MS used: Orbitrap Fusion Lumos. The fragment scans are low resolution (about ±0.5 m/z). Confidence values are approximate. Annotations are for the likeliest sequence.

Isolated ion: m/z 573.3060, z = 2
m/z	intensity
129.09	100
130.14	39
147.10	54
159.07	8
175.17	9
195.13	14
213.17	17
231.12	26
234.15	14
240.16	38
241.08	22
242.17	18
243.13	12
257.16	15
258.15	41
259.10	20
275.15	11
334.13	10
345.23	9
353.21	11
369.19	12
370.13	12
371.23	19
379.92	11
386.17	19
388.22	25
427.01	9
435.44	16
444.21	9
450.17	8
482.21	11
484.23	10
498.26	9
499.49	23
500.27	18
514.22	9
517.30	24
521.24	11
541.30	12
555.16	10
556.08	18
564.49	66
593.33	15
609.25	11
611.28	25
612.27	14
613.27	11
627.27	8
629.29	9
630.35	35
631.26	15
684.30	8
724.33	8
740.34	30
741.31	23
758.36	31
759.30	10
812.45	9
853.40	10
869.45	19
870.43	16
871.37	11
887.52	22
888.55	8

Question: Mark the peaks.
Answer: 147.10 (y1) | 275.15 (y2) | 517.30 (y4) | 630.35 (y5) | 887.52 (y7) | 259.10 (b2) | 629.29 (b5) | 129.09 (y1-H2O) | 257.16 (y2-H2O) | 258.15 (y2-NH3) | 370.13 (b3-H2O) | 498.26 (b4-H2O) | 611.28 (b5-H2O) | 740.34 (b6-H2O) | 853.40 (b7-H2O) | 231.12 (a2) | 379.92 (y6^2 or b6^2) | 388.22 (y3 or b3) | 758.36 (b6 or y6) | 564.49 (p-H2O^2) | 631.26 (y5+i) | 888.55 (y7+i)

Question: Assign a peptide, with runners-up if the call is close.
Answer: EEEKLELQK
Chance of being right: 90%
Lower-ranked matches: [+42.0106]-EQLSKLEEK (5%)

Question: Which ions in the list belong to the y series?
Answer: y1, y2, y4, y5 and y7.

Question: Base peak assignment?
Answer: The peak at m/z 129.09 is the ion y1-H2O, which here means the last residue (K), charge 1+ after loss of water.